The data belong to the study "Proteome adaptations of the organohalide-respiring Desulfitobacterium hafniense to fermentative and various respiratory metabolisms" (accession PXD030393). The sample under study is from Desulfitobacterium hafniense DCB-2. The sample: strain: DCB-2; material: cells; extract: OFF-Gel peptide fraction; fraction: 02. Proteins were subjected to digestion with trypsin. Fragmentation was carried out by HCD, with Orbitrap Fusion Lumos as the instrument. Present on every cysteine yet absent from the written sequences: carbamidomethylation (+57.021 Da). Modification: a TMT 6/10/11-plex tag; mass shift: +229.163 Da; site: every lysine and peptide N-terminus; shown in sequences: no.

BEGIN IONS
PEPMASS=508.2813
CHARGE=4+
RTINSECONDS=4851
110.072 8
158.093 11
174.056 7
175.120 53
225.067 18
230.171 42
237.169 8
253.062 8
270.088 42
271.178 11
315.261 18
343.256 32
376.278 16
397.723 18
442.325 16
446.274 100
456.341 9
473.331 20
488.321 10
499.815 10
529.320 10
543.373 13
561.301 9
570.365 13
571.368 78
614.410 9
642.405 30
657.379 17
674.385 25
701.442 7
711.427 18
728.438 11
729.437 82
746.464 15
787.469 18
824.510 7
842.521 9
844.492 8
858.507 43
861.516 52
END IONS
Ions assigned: imm(H) 110.07; whole tag 230.17; y2 2+ 237.17; y1 376.28; b5 2+ 397.72; y2 473.33; b4 657.38; y4 701.44
Sequences that fit:
1. DQALHIYGSDIDPK: 90%
Elemental formula: C85[13C]8H146N20[15N]2O28
Calculated monoisotopic mass: 2029.0886 Da
Matched intensity: 15%
Protein match: Putative RNA methylase (Dhaf_3242, B8G1K8)
Location: 250-263
Stretches of unproven order: D1-L4, I6-D10, I11-D12